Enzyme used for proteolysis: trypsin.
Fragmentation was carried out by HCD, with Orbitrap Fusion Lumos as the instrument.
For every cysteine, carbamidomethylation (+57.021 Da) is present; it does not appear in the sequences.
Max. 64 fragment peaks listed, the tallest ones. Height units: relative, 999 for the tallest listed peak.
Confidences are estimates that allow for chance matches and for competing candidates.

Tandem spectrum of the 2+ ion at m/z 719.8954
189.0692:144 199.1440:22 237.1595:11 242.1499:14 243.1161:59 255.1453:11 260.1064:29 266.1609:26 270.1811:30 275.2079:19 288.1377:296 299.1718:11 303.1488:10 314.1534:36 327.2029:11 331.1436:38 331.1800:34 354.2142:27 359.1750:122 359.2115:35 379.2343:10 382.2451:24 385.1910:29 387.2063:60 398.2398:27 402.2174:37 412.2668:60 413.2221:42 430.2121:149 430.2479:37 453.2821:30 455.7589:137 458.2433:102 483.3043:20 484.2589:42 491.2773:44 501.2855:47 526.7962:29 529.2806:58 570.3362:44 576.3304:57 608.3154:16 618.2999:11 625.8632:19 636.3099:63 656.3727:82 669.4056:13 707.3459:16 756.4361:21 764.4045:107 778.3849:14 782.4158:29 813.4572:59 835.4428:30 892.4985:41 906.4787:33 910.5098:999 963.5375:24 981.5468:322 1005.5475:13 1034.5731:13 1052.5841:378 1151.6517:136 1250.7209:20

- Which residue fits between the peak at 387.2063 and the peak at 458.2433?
  That is a gap of 71.0370, so it matches alanine (A) (residue mass 71.0371).

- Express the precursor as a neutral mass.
  With 1.00728 as the proton mass, (m/z − 1.00728) × 2 = 1437.776 Da.

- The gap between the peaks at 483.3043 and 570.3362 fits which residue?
  The observed gap, 87.0319, agrees with the residue mass of serine (S), 87.0320.

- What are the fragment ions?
  275.2079: y2 +KK; 412.2668: y3 +H; 483.3043: y4 +A; 570.3362: y5 +S; 669.4056: y6 +V; 756.4361: y7 +S; 813.4572: y8 +G; 910.5098: y9 +P; 455.7589: y9^2+; 981.5468: y10 +A; 491.2773: y10^2+; 1052.5841: y11 +A; 526.7962: y11^2+; 1151.6517: y12 +V; 576.3304: y12^2+; 1250.7209: y13 +V; 625.8632: y13^2+; 189.0692: b2 +GM; 288.1377: b3 +V; 387.2063: b4 +V; 458.2433: b5 +A; 529.2806: b6 +A; 892.4985: y9-H2O; 963.5375: y10-H2O; 1034.5731: y11-H2O; 359.2115: a4; 430.2479: a5; 501.2855: a6; 199.1440: internal VV; 242.1499: internal VAA; 266.1609: internal HK; 270.1811: internal VVA

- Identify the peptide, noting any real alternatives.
  GMVVAAPGSVSAHKK (near certain, 99%)